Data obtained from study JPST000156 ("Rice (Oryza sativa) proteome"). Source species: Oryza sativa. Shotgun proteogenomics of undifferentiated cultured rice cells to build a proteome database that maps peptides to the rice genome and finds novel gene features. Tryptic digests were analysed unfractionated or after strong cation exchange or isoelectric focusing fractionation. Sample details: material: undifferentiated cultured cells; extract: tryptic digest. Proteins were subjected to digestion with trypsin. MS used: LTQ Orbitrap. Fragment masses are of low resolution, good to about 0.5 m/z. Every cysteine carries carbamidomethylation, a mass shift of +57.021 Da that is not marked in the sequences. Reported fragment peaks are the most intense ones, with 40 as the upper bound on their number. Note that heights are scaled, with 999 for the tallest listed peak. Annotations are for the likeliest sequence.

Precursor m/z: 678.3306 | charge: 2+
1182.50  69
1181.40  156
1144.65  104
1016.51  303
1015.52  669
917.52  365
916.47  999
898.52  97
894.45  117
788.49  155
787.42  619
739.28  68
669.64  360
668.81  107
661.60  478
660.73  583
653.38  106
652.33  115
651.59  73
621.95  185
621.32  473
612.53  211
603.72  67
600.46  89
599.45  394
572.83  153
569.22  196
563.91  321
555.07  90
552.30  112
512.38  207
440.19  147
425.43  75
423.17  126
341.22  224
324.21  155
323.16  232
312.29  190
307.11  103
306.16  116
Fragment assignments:
312.29  y2
323.16  b3-H2O
341.22  b3
423.17  b4-NH3
425.43  y3
440.19  b4
512.38  y4
552.30  b5-NH3
569.22  b5
572.83  y10++
599.45  y5
600.46  y5 isotope
612.53  y11-H2O++
621.32  y11++
652.33  b6-H2O
669.64  precursor-H2O++
739.28  b7-H2O
787.42  y7
788.49  y7 isotope
898.52  y8-H2O
916.47  y8
917.52  y8 isotope
1015.52  y9
1016.51  y9 isotope
1144.65  y10
1181.40  b11
1182.50  b11 isotope
Interpretation: NPEVETSSSIHR
Reliability: very high
Formula: C55H90N18O22
Share of listed intensity explained: 73%
Bonds covered: 10 of 11
Protein match: Os07g0548900 protein (Os07g0548900, B7F961)
Location: 162-173
Taxon: Oryza sativa
Precursor neutral mass: 1354.647 Da